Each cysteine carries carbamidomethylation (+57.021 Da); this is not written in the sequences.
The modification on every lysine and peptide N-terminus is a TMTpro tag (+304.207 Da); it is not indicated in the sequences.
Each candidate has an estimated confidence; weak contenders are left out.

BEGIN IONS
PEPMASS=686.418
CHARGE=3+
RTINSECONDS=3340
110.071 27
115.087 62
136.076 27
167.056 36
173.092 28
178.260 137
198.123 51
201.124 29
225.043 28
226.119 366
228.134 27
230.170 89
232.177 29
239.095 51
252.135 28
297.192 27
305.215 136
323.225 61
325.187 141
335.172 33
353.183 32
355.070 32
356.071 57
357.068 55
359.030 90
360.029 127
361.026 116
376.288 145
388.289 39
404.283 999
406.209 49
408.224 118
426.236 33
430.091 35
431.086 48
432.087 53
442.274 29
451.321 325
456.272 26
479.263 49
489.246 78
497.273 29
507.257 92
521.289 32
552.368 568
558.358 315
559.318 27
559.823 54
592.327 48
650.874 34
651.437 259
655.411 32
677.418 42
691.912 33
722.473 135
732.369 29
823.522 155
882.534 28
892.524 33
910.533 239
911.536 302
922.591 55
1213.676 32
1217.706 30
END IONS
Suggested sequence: VPGPPGTPQVTAVTK - 99%
Mods: only the fixed ones
Calculated mass: 2056.2178 Da
Bond coverage: 10 of 14
Protein: Titin (Ttn, A2ASS6)
Position in protein: 23047-23061
Observed mass: 2056.232 Da
Order taken from the database: P2-G3, P5-T7, P8-Q9
Peak identities:
404.283,b1
552.368,y2
226.119,int. PQ
451.321,y1
558.358,b3
651.437,y3
910.533,b7
823.522,y5
376.288,a1
325.187,int. PQV
305.215,tag ion
722.473,y4
507.257,int. PGPPGT
922.591,y6
198.123,int. PQ-28
406.209,int. PGPPG
892.524,b7-18
426.236,int. TPQV
353.183,int. PPGT
655.411,b4
201.124,int. VT
497.273,int. PQVTA
882.534,a7
252.135,int. PGP
173.092,int. TA
228.134,int. QV

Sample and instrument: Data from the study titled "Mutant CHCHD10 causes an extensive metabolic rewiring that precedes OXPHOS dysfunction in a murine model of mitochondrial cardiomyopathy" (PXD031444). Organism: Mus musculus. Recorded for this sample: material: heart. The protein sample was treated with trypsin for digestion. Acquisition: HCD on Orbitrap Fusion Lumos.